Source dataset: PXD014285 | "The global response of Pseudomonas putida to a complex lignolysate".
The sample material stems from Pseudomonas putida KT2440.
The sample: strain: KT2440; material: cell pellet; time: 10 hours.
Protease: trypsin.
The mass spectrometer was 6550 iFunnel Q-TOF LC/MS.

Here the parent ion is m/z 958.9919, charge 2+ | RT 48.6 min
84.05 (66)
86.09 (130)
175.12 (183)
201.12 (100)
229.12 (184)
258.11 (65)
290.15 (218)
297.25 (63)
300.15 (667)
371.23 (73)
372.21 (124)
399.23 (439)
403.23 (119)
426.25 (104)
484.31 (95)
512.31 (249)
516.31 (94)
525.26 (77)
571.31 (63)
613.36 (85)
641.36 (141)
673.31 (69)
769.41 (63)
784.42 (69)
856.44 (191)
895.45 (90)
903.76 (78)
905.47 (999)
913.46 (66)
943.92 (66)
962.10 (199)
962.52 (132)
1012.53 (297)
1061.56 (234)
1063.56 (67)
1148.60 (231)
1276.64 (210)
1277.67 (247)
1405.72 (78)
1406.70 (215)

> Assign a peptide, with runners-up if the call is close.
  DIAVLEQSGVPYELLDR, probability 0.99

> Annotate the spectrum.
{"84.05": "imm(E-18)", "86.09": "imm(L/I)", "175.12": "y1", "201.12": "a2", "229.12": "b2", "290.15": "y2", "300.15": "b3", "371.23": "a4", "399.23": "b4", "403.23": "y3", "512.31": "b5", "516.31": "y4", "613.36": "a6", "641.36": "b6", "769.41": "b7", "856.44": "b8", "895.45": "b9-18", "905.47": "y7", "913.46": "b9", "1012.53": "b10", "1061.56": "y9", "1148.60": "y10", "1276.64": "y11", "1405.72": "y12"}

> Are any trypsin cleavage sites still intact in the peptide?
No site was missed.